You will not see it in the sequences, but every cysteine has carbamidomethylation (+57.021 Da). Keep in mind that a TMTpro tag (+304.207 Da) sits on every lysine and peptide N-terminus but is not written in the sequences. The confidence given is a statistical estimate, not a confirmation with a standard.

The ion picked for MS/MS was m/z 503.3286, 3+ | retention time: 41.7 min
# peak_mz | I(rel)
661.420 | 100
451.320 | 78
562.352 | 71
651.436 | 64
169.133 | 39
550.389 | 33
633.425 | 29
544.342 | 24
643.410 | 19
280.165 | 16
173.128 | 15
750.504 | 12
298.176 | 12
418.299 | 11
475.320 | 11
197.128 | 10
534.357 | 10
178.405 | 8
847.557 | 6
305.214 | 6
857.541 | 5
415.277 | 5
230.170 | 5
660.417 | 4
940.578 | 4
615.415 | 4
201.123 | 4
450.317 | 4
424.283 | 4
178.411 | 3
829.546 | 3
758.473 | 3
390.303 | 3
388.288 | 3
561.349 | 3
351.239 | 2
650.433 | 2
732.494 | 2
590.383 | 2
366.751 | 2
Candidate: LGSVPVTVK (prob. 0.99)
Modifications: only the fixed ones
Chemical formula: C57[13C]14H124N12[15N]4O18
Mass error: +0.6 ppm
Cleavages seen: 8 of 8
Taxon: Homo sapiens
Residues the ladder does not order: none
Labelled peaks: 169.133 = int VP-CO; 173.128 = int VT-CO; 197.128 = int VP; 201.123 = int VT; 280.165 = int PVT-H2O; 298.176 = int PVT; 305.214 = cleaved tag; 366.751 = y4-H2O^2+; 390.303 = a1; 415.277 = y5-H2O^2+; 418.299 = b1; 424.283 = y5^2+; 451.320 = y1; 475.320 = b2; 534.357 = a3; 544.342 = b3-H2O; 550.389 = y2; 562.352 = b3; 633.425 = y3-H2O; 643.410 = b4-H2O; 651.436 = y3; 661.420 = b4; 732.494 = y4-H2O; 750.504 = y4; 758.473 = b5; 829.546 = y5-H2O; 847.557 = y5; 857.541 = b6; 940.578 = b7-H2O

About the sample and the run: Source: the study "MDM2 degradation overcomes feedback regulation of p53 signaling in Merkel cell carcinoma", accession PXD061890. The sample comes from Homo sapiens. Enzyme: trypsin. Mass spectrometer: Orbitrap Fusion Lumos. Fragmentation method: HCD.